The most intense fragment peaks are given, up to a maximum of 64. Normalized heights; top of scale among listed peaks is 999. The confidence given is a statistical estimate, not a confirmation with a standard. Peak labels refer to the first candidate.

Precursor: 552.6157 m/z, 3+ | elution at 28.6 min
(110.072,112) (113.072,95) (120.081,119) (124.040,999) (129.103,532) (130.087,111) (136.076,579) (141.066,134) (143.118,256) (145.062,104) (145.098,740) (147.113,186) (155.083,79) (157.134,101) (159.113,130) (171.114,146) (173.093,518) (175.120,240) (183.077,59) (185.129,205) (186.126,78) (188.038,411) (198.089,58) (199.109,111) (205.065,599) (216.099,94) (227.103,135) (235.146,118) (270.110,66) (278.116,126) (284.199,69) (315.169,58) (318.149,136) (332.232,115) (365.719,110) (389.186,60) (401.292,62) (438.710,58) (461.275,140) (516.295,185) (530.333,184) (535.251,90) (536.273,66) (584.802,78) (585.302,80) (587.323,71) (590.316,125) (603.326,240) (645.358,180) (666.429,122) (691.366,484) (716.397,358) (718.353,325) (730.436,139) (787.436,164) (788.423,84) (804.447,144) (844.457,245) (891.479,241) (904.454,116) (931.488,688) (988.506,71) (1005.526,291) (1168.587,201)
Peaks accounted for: [(129.103, "y1-H2O"), (130.087, "y1-NH3"), (136.076, "Y immonium"), (141.066, "b2-CH4SO"), (147.113, "y1"), (205.065, "b2"), (284.199, "internal-LAV"), (315.169, "internal-NSL"), (318.149, "b3"), (332.232, "y3"), (389.186, "b4"), (461.275, "y4"), (584.802, "y10++"), (585.302, "y10++ 13C"), (587.323, "b6-CH4SO"), (590.316, "y5"), (691.366, "y6"), (804.447, "y7"), (891.479, "y8"), (988.506, "y9-NH3"), (1005.526, "y9"), (1168.587, "y10")]
Ranked matches:
1) GM[+15.9949]LAVYNSLTEEGKK - 99%
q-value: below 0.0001 | Measured neutral mass: 1654.825 Da
Likely interfering peptide: EASVDSPPFR/2 at m/z 552.77, with y1 175.120, y4 516.295, y5 603.326, y6 718.353, y8 904.454

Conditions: Proteins were digested with trypsin. Spectra were acquired by HCD fragmentation.